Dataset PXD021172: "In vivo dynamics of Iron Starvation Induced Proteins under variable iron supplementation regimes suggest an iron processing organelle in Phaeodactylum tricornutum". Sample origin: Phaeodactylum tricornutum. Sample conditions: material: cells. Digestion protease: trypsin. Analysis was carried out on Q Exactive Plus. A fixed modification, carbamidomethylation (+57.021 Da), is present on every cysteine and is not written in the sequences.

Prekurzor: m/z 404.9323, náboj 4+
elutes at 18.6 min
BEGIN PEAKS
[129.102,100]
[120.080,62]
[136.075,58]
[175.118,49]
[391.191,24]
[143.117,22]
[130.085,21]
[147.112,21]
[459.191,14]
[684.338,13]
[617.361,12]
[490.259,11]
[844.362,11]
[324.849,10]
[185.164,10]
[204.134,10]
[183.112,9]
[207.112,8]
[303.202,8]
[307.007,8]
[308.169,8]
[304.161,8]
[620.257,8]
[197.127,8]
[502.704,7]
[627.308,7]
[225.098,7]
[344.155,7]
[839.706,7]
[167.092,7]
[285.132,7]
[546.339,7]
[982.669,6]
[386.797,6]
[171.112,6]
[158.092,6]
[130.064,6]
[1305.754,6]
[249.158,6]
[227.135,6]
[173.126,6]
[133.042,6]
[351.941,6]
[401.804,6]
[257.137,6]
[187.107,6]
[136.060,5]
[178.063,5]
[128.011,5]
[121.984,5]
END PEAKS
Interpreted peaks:
  175.118 y1 +R
  304.161 y2 +E
  391.191 y3 +S
  490.259 y4 +V
  684.338 y6 +GH
  844.362 y7 +C
  502.704 y8^2 +C
  459.191 y11^3 +HFS
  158.092 y1-NH3
  308.169 GLH internal
  120.080 Imm-F
  133.042 Imm-C(cam)
Proposed sequence: AGLHFSCCGHVSER
Assignment confidence: almost certain
Alternative assignments: none close
PTMs: only the fixed ones | Elemental formula: C66H101N23O21S2 | Intensity explained: 32% | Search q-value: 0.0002 | Protein match: Exocyst complex subunit EXOC6/Sec15 C-terminal domain-containing protein (PHATRDRAFT_42858, B7FPT6)